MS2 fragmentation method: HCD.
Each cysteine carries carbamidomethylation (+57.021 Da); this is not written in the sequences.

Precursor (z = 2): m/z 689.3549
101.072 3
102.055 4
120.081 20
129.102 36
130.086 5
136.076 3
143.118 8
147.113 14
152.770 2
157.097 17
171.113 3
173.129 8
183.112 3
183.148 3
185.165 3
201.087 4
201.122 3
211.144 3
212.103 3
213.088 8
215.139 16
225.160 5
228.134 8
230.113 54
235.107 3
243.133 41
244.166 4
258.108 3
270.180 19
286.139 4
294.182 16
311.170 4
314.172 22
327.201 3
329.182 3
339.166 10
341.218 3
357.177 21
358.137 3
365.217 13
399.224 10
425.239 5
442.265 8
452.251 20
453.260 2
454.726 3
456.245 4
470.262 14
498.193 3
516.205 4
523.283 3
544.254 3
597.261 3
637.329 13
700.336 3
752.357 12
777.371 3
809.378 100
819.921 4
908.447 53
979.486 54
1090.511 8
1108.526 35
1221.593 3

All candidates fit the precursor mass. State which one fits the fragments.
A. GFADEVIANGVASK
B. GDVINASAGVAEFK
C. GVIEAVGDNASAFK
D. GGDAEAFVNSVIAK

C

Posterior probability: 99%
Marked peaks:
102.055: imm E
120.081: imm F
129.102: a2
130.086: y1-NH3
143.118: AV-CO internal
147.113: y1
157.097: b2
171.113: AV internal
201.087: EA internal
212.103: ASA-H2O internal
215.139: IE-CO internal
228.134: AVG internal
230.113: ASA internal
243.133: IE internal
270.180: b3
294.182: y2
314.172: IEA internal
357.177: EAVG internal
358.137: GDNA internal
365.217: y3
399.224: b4
442.265: a5
452.251: y4
454.726: y9++
470.262: b5
523.283: y5
637.329: y6
752.357: y7
809.378: y8
908.447: y9
979.486: y10
1090.511: y11-H2O
1108.526: y11
1221.593: y12